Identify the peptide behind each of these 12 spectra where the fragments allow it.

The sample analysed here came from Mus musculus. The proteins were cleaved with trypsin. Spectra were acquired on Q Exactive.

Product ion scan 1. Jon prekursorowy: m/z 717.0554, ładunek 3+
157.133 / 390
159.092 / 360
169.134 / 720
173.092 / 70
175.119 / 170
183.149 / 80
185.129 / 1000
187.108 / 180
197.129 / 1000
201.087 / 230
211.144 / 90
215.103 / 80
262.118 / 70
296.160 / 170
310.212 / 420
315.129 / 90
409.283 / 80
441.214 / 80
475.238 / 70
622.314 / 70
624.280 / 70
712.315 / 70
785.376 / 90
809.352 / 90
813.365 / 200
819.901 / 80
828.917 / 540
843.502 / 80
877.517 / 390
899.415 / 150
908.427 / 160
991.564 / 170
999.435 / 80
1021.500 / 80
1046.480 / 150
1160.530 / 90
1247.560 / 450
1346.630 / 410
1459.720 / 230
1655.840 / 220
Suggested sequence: IALPVPVIVSNFNYFYHR
ID confidence: very high
Calculated mass: 2148.1520 Da
Neutral mass: 2148.144 Da
Assigned peaks: 175.119 = y1, 475.238 = y3, 622.314 = y4, 785.376 = y5, 899.415 = y6, 1046.480 = y7, 1160.530 = y8, 1247.560 = y9, 624.280 = y9(2+), 1346.630 = y10, 1459.720 = y11, 1655.840 = y13, 185.129 = b2, 819.901 = y13-NH3(2+), 157.133 = a2, 310.212 = int LPV, 409.283 = int VPVI

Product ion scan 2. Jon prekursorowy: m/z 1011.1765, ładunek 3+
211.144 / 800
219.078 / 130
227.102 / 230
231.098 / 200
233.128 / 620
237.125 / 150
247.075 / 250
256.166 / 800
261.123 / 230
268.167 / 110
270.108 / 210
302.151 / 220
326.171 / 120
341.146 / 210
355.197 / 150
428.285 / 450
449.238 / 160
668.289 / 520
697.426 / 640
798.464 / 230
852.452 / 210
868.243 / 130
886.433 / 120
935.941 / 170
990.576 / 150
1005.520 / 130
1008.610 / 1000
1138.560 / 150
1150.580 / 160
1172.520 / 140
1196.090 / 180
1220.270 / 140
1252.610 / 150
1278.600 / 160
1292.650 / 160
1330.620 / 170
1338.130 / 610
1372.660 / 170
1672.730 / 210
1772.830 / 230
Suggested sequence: ALAVGLNDGSFLM[Oxidation]ANADTLEDLVSFHHR at M+2
ID confidence: low
Neutral mass: 3030.508 Da (M+2 peak)
Assigned peaks: 449.238 = y3, 1138.560 = y20(2+), 1338.130 = y24(2+), 256.166 = b3

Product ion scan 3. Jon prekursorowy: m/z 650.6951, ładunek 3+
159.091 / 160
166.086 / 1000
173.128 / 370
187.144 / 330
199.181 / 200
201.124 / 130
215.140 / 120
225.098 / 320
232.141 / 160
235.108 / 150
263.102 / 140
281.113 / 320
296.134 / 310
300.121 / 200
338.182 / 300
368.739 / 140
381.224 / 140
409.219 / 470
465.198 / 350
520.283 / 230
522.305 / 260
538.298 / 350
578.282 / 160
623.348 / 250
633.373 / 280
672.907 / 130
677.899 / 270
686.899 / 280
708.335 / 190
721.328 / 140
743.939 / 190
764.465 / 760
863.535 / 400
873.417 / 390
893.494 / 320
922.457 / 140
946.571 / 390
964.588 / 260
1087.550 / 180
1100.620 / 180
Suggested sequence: LLSHSLLVTLASHLPSDF
ID confidence: very high
Calculated mass: 1949.0622 Da
Neutral mass: 1949.063 Da
Assigned peaks: 166.086 = y1, 281.113 = y2, 465.198 = y4, 578.282 = y5, 873.417 = y8, 1087.550 = y10, 538.298 = b5, 764.465 = b7, 863.535 = b8, 964.588 = b9, 686.899 = b13(2+), 263.102 = y2-H2O, 520.283 = b5-H2O, 633.373 = b6-H2O, 946.571 = b9-H2O, 677.899 = b13-H2O(2+), 199.181 = a2, 173.128 = int LS-CO, 187.144 = int TL-CO, 201.124 = int LS, 215.140 = int TL, 225.098 = int SH, 296.134 = int ASH, 300.121 = int PSD, 338.182 = int LSH, 409.219 = int LASH

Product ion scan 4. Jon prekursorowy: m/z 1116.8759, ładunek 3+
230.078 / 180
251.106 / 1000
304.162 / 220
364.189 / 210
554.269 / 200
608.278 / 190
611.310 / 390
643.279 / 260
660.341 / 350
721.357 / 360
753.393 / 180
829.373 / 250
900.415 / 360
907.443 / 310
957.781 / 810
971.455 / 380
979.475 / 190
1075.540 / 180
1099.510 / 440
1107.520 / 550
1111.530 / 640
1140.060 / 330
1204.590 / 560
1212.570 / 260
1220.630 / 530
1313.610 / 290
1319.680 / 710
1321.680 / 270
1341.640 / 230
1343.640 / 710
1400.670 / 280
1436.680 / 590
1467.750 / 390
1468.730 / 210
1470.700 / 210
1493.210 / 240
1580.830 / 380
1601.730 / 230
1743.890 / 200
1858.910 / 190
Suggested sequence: QSPTPVLHSAMALAEDVMEELQAASVHSDER
ID confidence: high
Calculated mass: 3347.5762 Da
Neutral mass: 3347.606 Da
Assigned peaks: 304.162 = y2, 643.279 = y5, 829.373 = y7, 900.415 = y8, 971.455 = y9, 1099.510 = y10, 1341.640 = y12, 1470.700 = y13, 1601.730 = y14, 1313.610 = y24(2+), 1220.630 = b12

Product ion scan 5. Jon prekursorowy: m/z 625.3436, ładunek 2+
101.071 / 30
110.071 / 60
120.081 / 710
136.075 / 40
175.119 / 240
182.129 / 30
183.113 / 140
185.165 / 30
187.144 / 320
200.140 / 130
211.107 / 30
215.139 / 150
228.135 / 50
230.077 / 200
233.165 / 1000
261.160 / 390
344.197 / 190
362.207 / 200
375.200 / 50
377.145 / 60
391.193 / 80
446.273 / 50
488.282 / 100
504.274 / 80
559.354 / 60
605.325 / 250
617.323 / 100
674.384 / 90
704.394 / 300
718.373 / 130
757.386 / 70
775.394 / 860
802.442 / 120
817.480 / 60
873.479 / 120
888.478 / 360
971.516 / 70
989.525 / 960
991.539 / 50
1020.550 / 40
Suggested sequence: FITLGTELAER
ID confidence: very high
Calculated mass: 1248.6714 Da
Neutral mass: 1248.673 Da
Assigned peaks: 175.119 = y1, 375.200 = y3, 488.282 = y4, 617.323 = y5, 718.373 = y6, 775.394 = y7, 888.478 = y8, 989.525 = y9, 261.160 = b2, 362.207 = b3, 757.386 = y7-H2O, 971.516 = y9-H2O, 344.197 = b3-H2O, 233.165 = a2, 187.144 = int IT-CO, 215.139 = int IT, 120.081 = immonium F

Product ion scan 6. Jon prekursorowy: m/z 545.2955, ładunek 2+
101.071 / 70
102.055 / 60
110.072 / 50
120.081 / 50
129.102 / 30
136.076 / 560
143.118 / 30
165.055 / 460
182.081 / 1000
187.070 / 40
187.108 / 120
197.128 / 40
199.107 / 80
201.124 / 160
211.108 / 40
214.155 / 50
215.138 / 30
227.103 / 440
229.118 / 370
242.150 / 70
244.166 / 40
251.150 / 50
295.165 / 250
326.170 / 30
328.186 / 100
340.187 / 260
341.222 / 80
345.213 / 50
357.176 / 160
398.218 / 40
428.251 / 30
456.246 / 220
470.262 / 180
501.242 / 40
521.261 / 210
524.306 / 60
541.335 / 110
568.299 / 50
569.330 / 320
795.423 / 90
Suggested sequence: VEVQLPELY
ID confidence: very high
Calculated mass: 1088.5754 Da
Neutral mass: 1088.576 Da
Assigned peaks: 182.081 = y1, 295.165 = y2, 521.261 = y4, 229.118 = b2, 328.186 = b3, 456.246 = b4, 569.330 = b5, 795.423 = b7, 211.108 = b2-H2O, 201.124 = a2, 428.251 = a4, 541.335 = a5, 199.107 = int PE-CO, 214.155 = int QL-CO, 227.103 = int PE, 242.150 = int QL, 340.187 = int LPE, 357.176 = int EVQ, 470.262 = int EVQL, 101.071 = immonium Q, 102.055 = immonium E, 136.076 = immonium Y

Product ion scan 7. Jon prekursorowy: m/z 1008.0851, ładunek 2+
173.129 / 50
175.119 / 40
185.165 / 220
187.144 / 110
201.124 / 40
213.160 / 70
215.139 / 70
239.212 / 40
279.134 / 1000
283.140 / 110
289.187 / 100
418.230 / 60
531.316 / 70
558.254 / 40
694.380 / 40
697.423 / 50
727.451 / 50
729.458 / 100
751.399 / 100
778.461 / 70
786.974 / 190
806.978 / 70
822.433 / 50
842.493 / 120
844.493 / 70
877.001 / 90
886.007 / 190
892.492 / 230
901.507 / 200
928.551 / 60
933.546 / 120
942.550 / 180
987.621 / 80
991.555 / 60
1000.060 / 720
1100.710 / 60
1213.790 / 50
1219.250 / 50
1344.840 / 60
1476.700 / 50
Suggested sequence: VIYITQLPPALHHDLKR at M+1
ID confidence: low
Neutral mass: 2014.156 Da (M+1 peak)
Assigned peaks: 175.119 = y1, 901.507 = y15(2+), 213.160 = b2, 928.551 = b8, 185.165 = a2

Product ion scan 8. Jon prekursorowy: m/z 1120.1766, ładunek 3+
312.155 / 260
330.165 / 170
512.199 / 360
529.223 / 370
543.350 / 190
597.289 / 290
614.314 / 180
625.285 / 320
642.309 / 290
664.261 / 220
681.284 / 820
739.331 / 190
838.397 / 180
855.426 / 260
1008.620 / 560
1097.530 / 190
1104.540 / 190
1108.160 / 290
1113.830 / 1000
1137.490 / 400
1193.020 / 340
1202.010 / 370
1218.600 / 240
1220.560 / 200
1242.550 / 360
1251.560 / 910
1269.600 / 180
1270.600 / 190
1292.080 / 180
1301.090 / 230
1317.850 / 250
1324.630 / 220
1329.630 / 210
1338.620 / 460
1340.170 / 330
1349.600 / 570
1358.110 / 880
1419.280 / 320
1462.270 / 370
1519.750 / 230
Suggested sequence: SELDTIDSQHRMQEDIEMTKTQSIYDDK at M+2
ID confidence: low
Neutral mass: 3357.508 Da (M+2 peak)
Assigned peaks: 1097.530 = y9, 1329.630 = y11, 1292.080 = y21(2+), 1349.600 = y22(2+), 330.165 = b3, 312.155 = b3-H2O, 1113.830 = precursor-NH3(3+)

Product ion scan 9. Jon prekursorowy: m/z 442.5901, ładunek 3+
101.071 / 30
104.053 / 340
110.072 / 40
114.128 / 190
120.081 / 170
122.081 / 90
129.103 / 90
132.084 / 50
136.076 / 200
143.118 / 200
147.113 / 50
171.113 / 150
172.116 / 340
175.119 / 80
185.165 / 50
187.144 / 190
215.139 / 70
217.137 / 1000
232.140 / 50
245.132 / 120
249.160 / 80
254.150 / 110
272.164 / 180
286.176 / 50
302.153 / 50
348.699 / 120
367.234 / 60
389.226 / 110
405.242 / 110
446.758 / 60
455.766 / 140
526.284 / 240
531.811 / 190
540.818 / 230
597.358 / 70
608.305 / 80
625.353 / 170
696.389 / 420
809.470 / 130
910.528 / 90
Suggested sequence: MLAVMYSRLLK at M+1
ID confidence: high
Calculated mass: 1323.7407 Da
Neutral mass: 1324.748 Da (M+1 peak)
Assigned peaks: 147.113 = y1, 187.144 = y3(2+), 910.528 = y7, 455.766 = y7(2+), 540.818 = y9(2+), 597.358 = y10(2+), 245.132 = b2, 129.103 = y1-H2O, 446.758 = y7-H2O(2+), 531.811 = y9-H2O(2+), 217.137 = a2, 143.118 = int AV-CO, 171.113 = int AV, 302.153 = int AVM, 104.053 = immonium M, 136.076 = immonium Y

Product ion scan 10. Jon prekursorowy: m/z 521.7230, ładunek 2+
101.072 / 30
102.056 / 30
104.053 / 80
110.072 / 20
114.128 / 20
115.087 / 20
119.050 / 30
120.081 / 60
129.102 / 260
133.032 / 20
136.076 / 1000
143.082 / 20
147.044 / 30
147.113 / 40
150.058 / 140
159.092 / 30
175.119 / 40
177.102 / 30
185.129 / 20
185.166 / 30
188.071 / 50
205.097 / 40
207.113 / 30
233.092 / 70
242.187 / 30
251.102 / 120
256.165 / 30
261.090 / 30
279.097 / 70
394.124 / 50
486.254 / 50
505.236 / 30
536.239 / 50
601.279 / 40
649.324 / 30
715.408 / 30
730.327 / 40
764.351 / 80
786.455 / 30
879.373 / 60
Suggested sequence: YDDLKEEM
ID confidence: very high
Calculated mass: 1041.4325 Da
Neutral mass: 1041.431 Da
Assigned peaks: 150.058 = y1, 536.239 = y4, 649.324 = y5, 879.373 = y7, 279.097 = b2, 394.124 = b3, 764.351 = b6, 261.090 = b2-H2O, 251.102 = a2, 242.187 = int LK, 486.254 = int DLKE, 102.056 = immonium E, 104.053 = immonium M, 136.076 = immonium Y

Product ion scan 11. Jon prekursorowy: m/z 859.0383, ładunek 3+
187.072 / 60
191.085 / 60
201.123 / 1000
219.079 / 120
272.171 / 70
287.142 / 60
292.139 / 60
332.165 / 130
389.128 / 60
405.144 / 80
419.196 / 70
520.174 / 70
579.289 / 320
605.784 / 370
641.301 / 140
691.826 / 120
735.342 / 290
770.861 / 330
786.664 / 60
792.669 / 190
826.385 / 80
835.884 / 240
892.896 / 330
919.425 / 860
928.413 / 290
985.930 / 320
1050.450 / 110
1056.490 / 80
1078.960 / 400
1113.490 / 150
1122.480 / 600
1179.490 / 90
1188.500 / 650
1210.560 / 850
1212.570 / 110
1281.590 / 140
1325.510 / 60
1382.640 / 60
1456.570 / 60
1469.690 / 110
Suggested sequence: TVMSGEN[Deamidated]ADEASTAPGHPQDGSYPR
ID confidence: very high
Calculated mass: 2574.0929 Da
Neutral mass: 2574.093 Da
Assigned peaks: 272.171 = y2, 579.289 = y5, 919.425 = y8, 1056.490 = y9, 1210.560 = y11, 605.784 = y11(2+), 1281.590 = y12, 641.301 = y12(2+), 1382.640 = y13, 691.826 = y13(2+), 1469.690 = y14, 735.342 = y14(2+), 770.861 = y15(2+), 892.896 = y17(2+), 928.413 = y18(2+), 985.930 = y19(2+), 1050.450 = y20(2+), 1078.960 = y21(2+), 1122.480 = y22(2+), 201.123 = b2, 332.165 = b3, 419.196 = b4, 826.385 = y16-H2O(2+), 1179.490 = y23-NH3(2+), 187.072 = int GE, 191.085 = int MS-CO, 219.079 = int MS, 292.139 = int PGH, 389.128 = int SGEN[Deamidated], 405.144 = int MSGE

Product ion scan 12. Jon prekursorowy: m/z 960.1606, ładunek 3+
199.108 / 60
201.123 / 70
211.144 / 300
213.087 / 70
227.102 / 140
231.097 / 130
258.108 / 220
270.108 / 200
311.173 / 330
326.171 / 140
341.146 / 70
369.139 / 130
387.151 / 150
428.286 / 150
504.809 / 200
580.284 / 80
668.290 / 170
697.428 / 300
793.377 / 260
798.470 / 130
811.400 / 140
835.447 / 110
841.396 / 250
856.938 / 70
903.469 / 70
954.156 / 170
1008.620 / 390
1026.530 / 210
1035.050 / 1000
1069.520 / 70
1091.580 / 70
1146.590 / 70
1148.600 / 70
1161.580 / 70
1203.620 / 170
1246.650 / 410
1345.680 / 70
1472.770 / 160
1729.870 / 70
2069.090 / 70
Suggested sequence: QEEPVNIPQ[Deamidated]LQQQVETLYHSLLDR
ID confidence: moderate
Also possible: QEEPVNIPQLQQ[Deamidated]QVETLYHSLLDR - very low; QEEPVNIPQLQ[Deamidated]QQVETLYHSLLDR - very low; QEEPVNIPQLQQQ[Deamidated]VETLYHSLLDR - very low
These differ only in where the modification sits.
Neutral mass: 2877.460 Da
Assigned peaks for the leading candidate: 903.469 = y7, 1246.650 = y10, 1729.870 = y14, 2069.090 = y17, 1035.050 = y17(2+), 1091.580 = y18(2+), 1148.600 = y19(2+), 258.108 = b2, 387.151 = b3, 856.938 = y14-NH3(2+), 1026.530 = y17-NH3(2+), 369.139 = b3-H2O, 793.377 = b7-NH3, 954.156 = precursor-H2O(3+), 199.108 = int EP-CO, 201.123 = int SL, 211.144 = int IP, 213.087 = int ET-H2O, 227.102 = int EP, 231.097 = int ET, 311.173 = int PVN, 326.171 = int EPV